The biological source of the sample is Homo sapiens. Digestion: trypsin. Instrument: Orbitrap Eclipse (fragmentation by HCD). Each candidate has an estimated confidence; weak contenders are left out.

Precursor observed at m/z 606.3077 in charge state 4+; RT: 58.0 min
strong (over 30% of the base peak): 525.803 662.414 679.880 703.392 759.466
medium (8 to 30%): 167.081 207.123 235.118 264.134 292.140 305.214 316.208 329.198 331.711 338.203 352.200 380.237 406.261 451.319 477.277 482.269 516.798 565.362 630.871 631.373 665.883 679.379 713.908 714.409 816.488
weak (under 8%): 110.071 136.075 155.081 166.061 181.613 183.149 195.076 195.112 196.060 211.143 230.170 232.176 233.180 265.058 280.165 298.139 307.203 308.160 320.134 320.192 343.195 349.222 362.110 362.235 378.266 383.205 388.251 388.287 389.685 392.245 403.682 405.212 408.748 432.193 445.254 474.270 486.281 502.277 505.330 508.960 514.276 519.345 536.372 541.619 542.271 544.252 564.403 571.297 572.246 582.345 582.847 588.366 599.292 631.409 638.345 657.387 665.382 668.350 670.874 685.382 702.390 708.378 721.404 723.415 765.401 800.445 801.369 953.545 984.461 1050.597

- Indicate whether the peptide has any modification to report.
  Yes. Present: a TMTpro tag on the N-terminus, phosphorylation on S3, phosphorylation on S7 and a TMTpro tag on K16.

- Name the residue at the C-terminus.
  Lysine [K].

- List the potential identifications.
  1. [TMTpro]-TLS[Phospho]DPPS[Phospho]PLPHGPPNK[TMTpro] (high, 99%)

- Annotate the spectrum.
  451.32 y1, 565.36 y2, 662.41 y3, 331.71 y3²⁺, 759.47 y4, 380.24 y4²⁺, 816.49 y5, 408.75 y5²⁺, 953.55 y6, 477.28 y6²⁺, 1050.60 y7, 525.80 y7²⁺, 582.35 y8²⁺, 630.87 y9²⁺, 406.26 b1, 519.35 b2, 801.37 b4, 665.38 y10-H3PO4²⁺, 713.91 y11-H3PO4²⁺, 588.37 b3-H3PO4, 703.39 b4-H3PO4, 800.45 b5-H3PO4, 378.27 a1, 155.08 internal-GP, 183.15 internal-PL-CO, 195.11 internal-PP, 207.12 internal-PH-CO, 211.14 internal-PL, 235.12 internal-PH, 265.06 internal-PS[Phospho], 292.14 internal-PHG, 362.11 internal-PPS[Phospho], 445.25 internal-PLPH, 502.28 internal-PLPHG, 572.25 internal-PPS[Phospho]PL, 110.07 Imm-H, 305.21 intact tag, 582.85 y8²⁺ iso1, 631.37 y9²⁺ iso1, 665.88 y10-H3PO4²⁺ iso1, 714.41 y11-H3PO4²⁺ iso1

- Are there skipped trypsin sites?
  Zero.